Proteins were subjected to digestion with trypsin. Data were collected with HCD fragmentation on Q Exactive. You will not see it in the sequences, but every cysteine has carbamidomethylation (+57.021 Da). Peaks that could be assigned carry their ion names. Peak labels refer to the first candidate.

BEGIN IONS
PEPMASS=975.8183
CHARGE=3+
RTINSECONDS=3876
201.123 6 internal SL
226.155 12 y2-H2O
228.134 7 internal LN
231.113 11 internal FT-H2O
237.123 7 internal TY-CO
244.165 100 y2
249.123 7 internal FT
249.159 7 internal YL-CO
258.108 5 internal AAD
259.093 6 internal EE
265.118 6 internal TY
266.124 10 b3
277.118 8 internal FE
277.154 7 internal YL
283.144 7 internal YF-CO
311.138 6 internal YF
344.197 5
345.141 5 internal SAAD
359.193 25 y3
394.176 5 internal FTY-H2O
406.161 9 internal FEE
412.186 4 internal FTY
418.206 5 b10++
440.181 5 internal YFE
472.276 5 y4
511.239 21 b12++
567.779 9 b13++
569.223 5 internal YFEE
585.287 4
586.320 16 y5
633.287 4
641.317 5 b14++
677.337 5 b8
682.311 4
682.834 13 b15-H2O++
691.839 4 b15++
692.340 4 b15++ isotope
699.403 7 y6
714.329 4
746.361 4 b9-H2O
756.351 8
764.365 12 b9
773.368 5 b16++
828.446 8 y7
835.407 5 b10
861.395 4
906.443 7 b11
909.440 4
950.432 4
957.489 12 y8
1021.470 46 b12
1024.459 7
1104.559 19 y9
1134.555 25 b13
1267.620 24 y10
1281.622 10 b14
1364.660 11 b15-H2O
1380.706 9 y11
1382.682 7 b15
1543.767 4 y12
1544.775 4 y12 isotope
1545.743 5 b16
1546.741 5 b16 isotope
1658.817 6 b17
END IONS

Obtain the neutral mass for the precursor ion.
The calculation (m/z − 1.00728) × 3 returns 2924.433 Da.

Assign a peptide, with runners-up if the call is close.
1. AGHPGGSLSAADIFTYLYFEELNIDPK (0.99)

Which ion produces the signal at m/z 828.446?
The peak at m/z 828.446 is the ion y7, which here means the last 7 residues (ELNIDPK), charge 1+.

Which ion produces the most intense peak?
It is y2 at m/z 244.165: the last 2 residues (PK), charge 1+.